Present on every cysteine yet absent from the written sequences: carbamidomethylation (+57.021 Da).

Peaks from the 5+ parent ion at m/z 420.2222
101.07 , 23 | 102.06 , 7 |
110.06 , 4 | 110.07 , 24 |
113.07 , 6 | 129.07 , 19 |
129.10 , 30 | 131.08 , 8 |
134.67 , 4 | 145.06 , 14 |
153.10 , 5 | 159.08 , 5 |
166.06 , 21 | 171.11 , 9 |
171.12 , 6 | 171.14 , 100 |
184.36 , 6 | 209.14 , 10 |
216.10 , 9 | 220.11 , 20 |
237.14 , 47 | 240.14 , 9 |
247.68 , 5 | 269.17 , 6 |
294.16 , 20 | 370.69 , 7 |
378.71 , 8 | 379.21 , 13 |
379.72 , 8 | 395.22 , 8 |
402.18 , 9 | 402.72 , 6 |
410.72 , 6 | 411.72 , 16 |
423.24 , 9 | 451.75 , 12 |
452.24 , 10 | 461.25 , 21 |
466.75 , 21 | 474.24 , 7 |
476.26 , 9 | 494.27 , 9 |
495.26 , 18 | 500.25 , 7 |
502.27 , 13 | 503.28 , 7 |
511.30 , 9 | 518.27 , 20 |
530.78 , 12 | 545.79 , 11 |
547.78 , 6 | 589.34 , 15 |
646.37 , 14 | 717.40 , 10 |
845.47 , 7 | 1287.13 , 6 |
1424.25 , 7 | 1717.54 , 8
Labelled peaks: 461.25: y4 | 518.27: y5 | 646.37: y6 | 845.47: y8 | 423.24: y8 2+ | 451.75: y9 2+ | 495.26: y10 2+ | 530.78: y11 2+ | 237.14: b2 | 294.16: b3 | 494.27: b5 | 378.71: y7-H2O 2+ | 379.21: y7-NH3 2+ | 476.26: b5-H2O | 466.75: b9-H2O 2+ | 545.79: b11-H2O 2+ | 209.14: a2 | 216.10: ASG internal | 101.07: imm. Q | 102.06: imm. E | 110.07: imm. H | 452.24: y9 2+ M+1
Match: VHGLSKEQASASGAQKGRTQG - 99%
Mods: none
Elemental formula: C85H145N31O31
Calculated monoisotopic mass: 2096.0723 Da
Matched intensity: 44%
Bonds covered: 10 of 20

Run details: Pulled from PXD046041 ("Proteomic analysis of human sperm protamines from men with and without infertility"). Biological source: Homo sapiens. The sample: material: sperm; extract: acid-extracted protamines, gel bands of protamine 1 and 2. The proteins had been digested by chymotrypsin. Instrument = Orbitrap Fusion Lumos.